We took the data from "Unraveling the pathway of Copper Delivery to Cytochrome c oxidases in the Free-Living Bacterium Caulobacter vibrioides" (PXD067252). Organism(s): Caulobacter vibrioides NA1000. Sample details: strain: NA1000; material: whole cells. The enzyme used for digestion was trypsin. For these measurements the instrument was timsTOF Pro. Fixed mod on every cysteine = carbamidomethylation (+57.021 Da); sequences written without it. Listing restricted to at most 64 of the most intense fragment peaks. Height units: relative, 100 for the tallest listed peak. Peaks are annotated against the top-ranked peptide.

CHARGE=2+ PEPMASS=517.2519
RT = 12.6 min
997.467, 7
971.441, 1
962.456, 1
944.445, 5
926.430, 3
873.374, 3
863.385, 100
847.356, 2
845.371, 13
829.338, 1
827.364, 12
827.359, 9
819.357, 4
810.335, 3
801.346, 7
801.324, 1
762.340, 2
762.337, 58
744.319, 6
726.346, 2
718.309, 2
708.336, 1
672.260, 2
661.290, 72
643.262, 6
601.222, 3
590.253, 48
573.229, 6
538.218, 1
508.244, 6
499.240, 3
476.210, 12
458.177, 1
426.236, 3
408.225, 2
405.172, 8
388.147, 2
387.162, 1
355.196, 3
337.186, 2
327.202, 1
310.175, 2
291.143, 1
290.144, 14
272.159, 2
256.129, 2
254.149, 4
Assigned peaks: 254.149 (b3-H2O), 272.159 (b3), 290.144 (y2), 355.196 (b4-H2O), 387.162 (y3-H2O), 388.147 (y3-NH3), 405.172 (y3), 426.236 (b5-H2O), 476.210 (y4), 508.244 (prec-H2O++), 573.229 (y5-NH3), 590.253 (y5), 661.290 (y6), 726.346 (b8-H2O), 744.319 (y7-H2O), 762.337 (y7), 845.371 (y8-H2O), 863.385 (y8), 944.445 (y9-H2O), 962.456 (y9)
Candidate: AVTTANADDR
Assignment confidence: 0.99
PTMs: none; Molecular formula: C40H68N14O18; Monoisotopic mass: 1032.4836 Da; Precursor mass error: +5.5 ppm; Matched intensity: 81%; Bond coverage: 8 of 9; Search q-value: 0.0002; Protein match: TonB-dependent receptor (CCNA_00028, A0A0H3C5S7); Location: 44-53; Taxon: Caulobacter vibrioides; Neutral mass: 1032.489 Da; Peptide ends: one end was not made by the enzyme